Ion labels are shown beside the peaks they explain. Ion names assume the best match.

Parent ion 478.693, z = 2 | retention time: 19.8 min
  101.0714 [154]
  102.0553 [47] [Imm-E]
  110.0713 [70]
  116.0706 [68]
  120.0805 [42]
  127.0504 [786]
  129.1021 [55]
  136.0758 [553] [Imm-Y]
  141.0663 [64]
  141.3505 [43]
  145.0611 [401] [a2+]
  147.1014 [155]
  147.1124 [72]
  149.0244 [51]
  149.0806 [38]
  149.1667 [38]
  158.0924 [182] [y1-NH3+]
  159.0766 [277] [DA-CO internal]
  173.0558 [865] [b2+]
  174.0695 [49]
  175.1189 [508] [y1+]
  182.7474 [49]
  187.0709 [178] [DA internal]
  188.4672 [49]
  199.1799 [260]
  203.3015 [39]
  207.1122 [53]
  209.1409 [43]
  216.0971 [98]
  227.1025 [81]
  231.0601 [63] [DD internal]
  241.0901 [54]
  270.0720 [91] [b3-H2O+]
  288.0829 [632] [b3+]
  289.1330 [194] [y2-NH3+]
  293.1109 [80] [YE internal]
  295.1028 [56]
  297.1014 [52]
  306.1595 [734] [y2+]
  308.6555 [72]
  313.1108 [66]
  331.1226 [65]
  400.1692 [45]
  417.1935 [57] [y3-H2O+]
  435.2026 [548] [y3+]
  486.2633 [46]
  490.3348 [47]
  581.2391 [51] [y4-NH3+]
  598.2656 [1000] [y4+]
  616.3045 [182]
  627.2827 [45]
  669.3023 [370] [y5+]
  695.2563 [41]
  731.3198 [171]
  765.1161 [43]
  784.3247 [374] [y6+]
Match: GDDAYEMR
Confidence: 99%
Modifications: none
Matched intensity: 68%
Backbone bonds with an ion: 6 of 7
Protein match: Trafficking protein particle complex subunit (P0524G08.123, B9F8X1)
Order taken from the database: G1-D2

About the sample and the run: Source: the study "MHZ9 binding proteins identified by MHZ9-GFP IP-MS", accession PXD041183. The sample analysed here came from Oryza sativa. The sample: material: etiolated seedlings; treatment: ethylene; dose: 10 μL/L; time: 8 h ethylene, 2-day-old seedlings; extract: GFP-Trap immunoprecipitation. Digest: trypsin. Instrument used: Q Exactive.